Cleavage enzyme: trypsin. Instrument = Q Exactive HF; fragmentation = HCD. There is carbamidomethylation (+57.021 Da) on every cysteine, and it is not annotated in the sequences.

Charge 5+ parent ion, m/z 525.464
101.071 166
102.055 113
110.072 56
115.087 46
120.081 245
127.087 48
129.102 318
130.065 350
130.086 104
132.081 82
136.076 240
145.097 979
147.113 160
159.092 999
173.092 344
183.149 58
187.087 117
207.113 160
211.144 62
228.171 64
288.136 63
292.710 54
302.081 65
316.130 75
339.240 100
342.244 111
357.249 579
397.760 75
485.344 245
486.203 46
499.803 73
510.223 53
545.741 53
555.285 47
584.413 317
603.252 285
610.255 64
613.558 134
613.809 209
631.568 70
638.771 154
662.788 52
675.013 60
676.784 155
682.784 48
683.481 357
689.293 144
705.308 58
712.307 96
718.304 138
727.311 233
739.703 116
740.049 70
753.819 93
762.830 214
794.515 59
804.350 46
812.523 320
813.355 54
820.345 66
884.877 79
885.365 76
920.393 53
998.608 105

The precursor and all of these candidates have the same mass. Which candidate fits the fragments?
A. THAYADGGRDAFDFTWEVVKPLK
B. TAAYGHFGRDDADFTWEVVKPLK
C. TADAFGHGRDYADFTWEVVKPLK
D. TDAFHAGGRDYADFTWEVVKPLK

B - TAAYGHFGRDDADFTWEVVKPLK.

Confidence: 99%
Fragment matches:
- 102.06: imm(E)
- 110.07: imm(H)
- 120.08: imm(F)
- 129.10: y1-H2O
- 130.09: y1-NH3
- 136.08: imm(Y)
- 145.10: a2
- 147.11: y1
- 159.09: imm(W)
- 173.09: b2
- 183.15: int PL-CO
- 211.14: int PL
- 228.17: int VK
- 288.14: int TW
- 292.71: y5²⁺
- 316.13: int WE
- 339.24: y3-H2O
- 342.24: y6²⁺
- 357.25: y3
- 397.76: y7-H2O²⁺
- 485.34: y4
- 499.80: y8²⁺
- 584.41: y5
- 675.01: y17³⁺
- 683.48: y6
- 689.29: b13²⁺
- 739.70: y19³⁺
- 753.82: b14-H2O²⁺
- 762.83: b14²⁺
- 794.52: y7-H2O
- 804.35: b15-H2O²⁺
- 812.52: y7
- 813.36: b15²⁺
- 998.61: y8